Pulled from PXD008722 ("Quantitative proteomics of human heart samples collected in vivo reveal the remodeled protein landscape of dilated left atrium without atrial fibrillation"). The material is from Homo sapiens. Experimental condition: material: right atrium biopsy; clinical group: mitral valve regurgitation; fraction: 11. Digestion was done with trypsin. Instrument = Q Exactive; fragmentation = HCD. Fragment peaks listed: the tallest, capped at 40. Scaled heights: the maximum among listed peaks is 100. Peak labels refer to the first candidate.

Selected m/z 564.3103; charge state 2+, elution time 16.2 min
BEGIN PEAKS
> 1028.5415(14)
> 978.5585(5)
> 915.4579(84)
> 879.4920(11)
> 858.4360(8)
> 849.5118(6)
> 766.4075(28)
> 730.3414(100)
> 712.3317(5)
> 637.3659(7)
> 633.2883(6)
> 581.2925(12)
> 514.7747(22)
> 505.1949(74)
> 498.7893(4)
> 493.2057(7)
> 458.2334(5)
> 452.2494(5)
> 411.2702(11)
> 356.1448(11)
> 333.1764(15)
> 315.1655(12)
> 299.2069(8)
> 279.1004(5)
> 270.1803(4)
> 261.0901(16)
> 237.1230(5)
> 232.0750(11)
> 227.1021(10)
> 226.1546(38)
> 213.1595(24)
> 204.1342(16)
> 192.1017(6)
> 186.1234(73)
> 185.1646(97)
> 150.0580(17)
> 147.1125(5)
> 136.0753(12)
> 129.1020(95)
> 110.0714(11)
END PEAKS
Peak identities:
ion	m/z
y1	150.0580
a2	185.1646
internal-GK	186.1234
b2	213.1595
internal-KP	226.1546
internal-PE	227.1021
y2-H2O	261.0901
b3	270.1803
y2	279.1004
internal-LGK	299.2069
internal-PEE	356.1448
internal-GKPK	411.2702
internal-PKPE	452.2494
y8 2+	458.2334
y4	505.1949
y9 2+	514.7747
internal-PKPEE	581.2925
y5	633.2883
y6-H2O	712.3317
y6	730.3414
b8	849.5118
y7	858.4360
y8	915.4579
b9	978.5585
y9	1028.5415
Rank 1: VLGKPKPEEM 99%
Formula: C50H86N12O15S
Cleavages seen: 8 of 9
Source protein: Myosin light chain 4 (MYL4, P12829)
Location: 97-106
Species: Homo sapiens
Neutral mass: 1126.606 Da
Peptide ends: one end was not made by the enzyme
Residues the ladder does not order: P7-E8